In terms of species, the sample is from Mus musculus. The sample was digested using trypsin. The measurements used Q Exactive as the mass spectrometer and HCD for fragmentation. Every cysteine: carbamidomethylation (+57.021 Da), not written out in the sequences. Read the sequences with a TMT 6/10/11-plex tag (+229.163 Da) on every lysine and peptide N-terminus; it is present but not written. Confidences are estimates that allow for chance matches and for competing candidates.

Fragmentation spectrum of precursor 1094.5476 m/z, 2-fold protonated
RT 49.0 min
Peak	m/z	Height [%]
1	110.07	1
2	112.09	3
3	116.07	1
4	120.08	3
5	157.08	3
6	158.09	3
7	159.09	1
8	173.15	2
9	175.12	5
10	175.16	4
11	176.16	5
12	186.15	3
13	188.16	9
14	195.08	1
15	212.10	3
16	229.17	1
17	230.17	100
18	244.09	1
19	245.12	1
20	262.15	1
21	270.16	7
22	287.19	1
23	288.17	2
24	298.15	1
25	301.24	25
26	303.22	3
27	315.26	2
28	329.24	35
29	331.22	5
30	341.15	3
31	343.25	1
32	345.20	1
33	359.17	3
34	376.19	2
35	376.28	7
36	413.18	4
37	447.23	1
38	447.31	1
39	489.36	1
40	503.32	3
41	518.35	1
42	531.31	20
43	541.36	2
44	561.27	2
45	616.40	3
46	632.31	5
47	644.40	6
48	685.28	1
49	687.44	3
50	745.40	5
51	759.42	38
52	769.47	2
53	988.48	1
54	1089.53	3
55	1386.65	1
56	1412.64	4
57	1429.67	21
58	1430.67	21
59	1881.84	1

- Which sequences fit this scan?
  {"VW[Oxidation]LDPNETNEIANANSR": "90%"}

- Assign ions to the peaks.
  [(230.17, "intact tag"), (759.42, "b4+"), (329.24, "b1+"), (301.24, "a1+"), (1430.67, "y13+ iso1"), (1429.67, "y13+"), (531.31, "b2+"), (644.40, "b3+"), (175.12, "y1+"), (632.31, "y6+"), (745.40, "y7+"), (1412.64, "y13-NH3+"), (616.40, "a3+"), (212.10, "int PN"), (359.17, "y3-NH3+"), (341.15, "int PNE"), (158.09, "y1-NH3+"), (1089.53, "y10+"), (112.09, "imm R-NH3"), (503.32, "a2+"), (561.27, "y5+"), (376.19, "y3+"), (685.28, "int PNETNE"), (244.09, "int NE"), (447.23, "y4+"), (245.12, "y2-NH3+"), (262.15, "y2+"), (159.09, "imm W"), (988.48, "y9+")]

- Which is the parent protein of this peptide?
  Large ribosomal subunit protein eL19 (Rpl19, P84099), residues 22 to 38.

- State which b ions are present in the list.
  b1, b2, b3 and b4.

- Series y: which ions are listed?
  y1, y2, y3, y4, y5, y6, y7, y9, y10 and y13.

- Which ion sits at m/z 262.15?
  m/z: 262.15 | Ion: y2+ | Description: the last 2 residues (SR), charge 1+